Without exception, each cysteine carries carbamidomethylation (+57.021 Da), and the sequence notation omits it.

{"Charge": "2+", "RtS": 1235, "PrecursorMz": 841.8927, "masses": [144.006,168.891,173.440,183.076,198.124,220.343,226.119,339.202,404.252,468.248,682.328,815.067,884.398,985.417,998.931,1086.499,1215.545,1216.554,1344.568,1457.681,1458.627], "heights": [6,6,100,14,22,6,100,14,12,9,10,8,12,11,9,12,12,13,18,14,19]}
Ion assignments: 198.12 = a2 | 226.12 = b2 | 339.20 = b3 | 404.25 = y3 | 468.25 = b4 | 682.33 = y5 | 884.40 = y7 | 1086.50 = y9 | 1215.55 = y10 | 1216.55 = y10 iso1 | 1344.57 = y11 | 1457.68 = y12
Ranked matches:
1. (+26.02)-AQIEETTSDYDKEK | 0.80
Measured neutral mass: 1681.771 Da

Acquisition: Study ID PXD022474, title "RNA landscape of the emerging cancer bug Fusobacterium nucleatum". The sample was obtained from Fusobacterium nucleatum subsp. nucleatum ATCC 23726. The sample: strain: ATCC 23726. The protease used was trypsin. Fragment spectra were generated by HCD and measured on Orbitrap Fusion.